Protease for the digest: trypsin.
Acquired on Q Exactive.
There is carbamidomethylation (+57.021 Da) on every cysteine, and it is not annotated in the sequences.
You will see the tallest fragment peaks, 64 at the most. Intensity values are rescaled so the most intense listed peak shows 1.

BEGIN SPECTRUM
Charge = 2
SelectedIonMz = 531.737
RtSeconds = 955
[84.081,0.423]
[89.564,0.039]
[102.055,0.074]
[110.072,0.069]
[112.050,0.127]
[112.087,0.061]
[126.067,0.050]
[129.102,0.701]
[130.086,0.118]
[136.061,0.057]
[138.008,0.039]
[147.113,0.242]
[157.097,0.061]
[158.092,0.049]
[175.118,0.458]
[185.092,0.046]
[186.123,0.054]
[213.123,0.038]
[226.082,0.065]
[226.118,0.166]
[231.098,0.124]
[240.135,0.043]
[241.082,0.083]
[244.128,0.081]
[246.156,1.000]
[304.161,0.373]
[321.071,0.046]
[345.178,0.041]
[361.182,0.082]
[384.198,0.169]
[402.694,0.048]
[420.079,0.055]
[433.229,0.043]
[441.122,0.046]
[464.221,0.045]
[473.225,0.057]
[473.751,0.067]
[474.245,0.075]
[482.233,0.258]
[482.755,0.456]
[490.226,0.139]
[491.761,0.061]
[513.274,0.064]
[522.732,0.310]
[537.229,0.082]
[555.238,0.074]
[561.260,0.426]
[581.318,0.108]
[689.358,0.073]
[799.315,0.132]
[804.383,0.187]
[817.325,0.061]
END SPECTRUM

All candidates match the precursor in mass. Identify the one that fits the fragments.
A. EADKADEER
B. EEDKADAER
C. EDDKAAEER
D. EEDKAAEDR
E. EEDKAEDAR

EEDKAEDAR (E).

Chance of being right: 99%
Fragment ions:
* 246.156 = y2
* 175.118 = y1
* 561.260 = y5
* 84.081 = K-NH3 immonium
* 522.732 = prec-H2O++
* 804.383 = y7
* 490.226 = y4
* 799.315 = b7-H2O
* 231.098 = a2
* 241.082 = b2-H2O
* 361.182 = y3
* 244.128 = int. DK
* 102.055 = a1
* 555.238 = b5-H2O
* 689.358 = y6
* 817.325 = b7
* 112.087 = R-NH3 immonium
* 158.092 = y1-NH3
* 402.694 = y7++
* 345.178 = y6++